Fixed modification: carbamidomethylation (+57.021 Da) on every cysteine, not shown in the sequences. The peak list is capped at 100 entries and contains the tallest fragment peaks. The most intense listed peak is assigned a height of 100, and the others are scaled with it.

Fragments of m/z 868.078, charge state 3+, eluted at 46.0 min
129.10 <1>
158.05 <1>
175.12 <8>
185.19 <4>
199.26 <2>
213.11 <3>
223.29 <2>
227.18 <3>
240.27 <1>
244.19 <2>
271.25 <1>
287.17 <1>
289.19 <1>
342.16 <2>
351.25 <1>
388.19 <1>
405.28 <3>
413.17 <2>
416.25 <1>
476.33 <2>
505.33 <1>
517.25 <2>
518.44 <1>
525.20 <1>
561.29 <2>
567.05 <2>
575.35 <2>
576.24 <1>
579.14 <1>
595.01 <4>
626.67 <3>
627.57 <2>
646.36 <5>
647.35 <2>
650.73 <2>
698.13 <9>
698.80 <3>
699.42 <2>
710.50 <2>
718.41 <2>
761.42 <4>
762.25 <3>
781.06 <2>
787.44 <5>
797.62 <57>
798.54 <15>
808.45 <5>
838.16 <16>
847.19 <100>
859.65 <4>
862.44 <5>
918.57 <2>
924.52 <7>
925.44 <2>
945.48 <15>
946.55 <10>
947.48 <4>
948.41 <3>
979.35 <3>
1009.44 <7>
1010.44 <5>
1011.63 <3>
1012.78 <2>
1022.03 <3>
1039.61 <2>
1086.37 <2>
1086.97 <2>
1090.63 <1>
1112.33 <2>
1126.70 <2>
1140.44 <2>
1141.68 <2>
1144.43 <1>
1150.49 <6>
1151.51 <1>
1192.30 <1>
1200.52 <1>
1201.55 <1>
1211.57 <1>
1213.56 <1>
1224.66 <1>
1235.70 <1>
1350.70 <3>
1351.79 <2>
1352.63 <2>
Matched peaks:
| m/z | ion |
|---|---|
| 175.12 | y1 |
| 517.25 | y5 |
| 646.36 | y6 |
| 647.35 | y6 isotope |
| 761.42 | y7 |
| 797.62 | y14++ |
| 924.52 | y8 |
| 925.44 | y8 isotope |
| 1009.44 | b8 |
| 1010.44 | b8 isotope |
| 1140.44 | y10 |
| 1350.70 | y12 |
| 1351.79 | y12 isotope |
Suggested sequence: M[Oxidation]RQEVYADSRPLTDYDETGALR (99%)
Bonds covered: 8 of 21
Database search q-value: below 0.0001
Organism: Mycolicibacterium smegmatis

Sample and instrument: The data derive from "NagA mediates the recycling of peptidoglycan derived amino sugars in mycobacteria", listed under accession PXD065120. The analysed material came from Mycolicibacterium smegmatis. Sample details: material: whole cells; medium: Middlebrook 7H9; time: mid-exponential phase (OD600 0.8); genotype: wild type. Enzyme used for proteolysis: trypsin. Instrument for these spectra: Orbitrap Fusion. Expect fragment mass errors of up to 0.5 m/z.